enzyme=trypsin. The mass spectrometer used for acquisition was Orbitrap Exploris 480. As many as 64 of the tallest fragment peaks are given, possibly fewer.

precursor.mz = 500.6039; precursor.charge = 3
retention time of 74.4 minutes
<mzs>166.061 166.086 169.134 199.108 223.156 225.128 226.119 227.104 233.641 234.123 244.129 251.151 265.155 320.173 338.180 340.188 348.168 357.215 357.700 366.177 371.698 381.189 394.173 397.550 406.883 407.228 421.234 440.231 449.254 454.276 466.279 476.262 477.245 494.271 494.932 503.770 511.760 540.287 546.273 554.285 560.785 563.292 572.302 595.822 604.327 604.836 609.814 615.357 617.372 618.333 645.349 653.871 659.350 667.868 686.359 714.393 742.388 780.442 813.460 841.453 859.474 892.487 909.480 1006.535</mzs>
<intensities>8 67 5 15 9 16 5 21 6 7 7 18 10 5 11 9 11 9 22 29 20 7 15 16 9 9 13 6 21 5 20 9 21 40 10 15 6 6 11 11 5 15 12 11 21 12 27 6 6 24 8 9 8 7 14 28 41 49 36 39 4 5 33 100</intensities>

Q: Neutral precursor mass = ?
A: Neutral mass = 3 × (m/z − 1.00728) = 1498.790 Da.

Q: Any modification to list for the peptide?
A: No modifications to list.

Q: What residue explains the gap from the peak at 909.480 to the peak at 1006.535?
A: The peaks are 97.055 apart, matching proline (P) with residue mass 97.053.

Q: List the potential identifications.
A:
- KDIHPEYRPVVF: very high, 99%

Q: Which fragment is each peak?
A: y1 166.086; internal IH-CO 223.156; b2-H2O 226.119; b2-NH3 227.104; b2 244.129; internal IH 251.151; y2 265.155; internal YR 320.173; b3-NH3 340.188; b3 357.215; internal DIH 366.177; a4 466.279; b4-H2O 476.262; b4-NH3 477.245; b4 494.271; p-NH3^3 494.932; y8^2 503.770; b8-NH3^2 511.760; y9-H2O^2 563.292; y9^2 572.302; b10-NH3^2 609.814; y5 617.372; b10^2 618.333; b11-NH3^2 659.350; b11^2 667.868; y11^2 686.359; internal PEYRPV 742.388; y6 780.442; y7 909.480; y8 1006.535

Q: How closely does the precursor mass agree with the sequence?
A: Compared with the calculated m/z (500.6050), the error amounts to -2.2 ppm.

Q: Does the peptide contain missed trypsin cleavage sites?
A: 1 missed, following K1.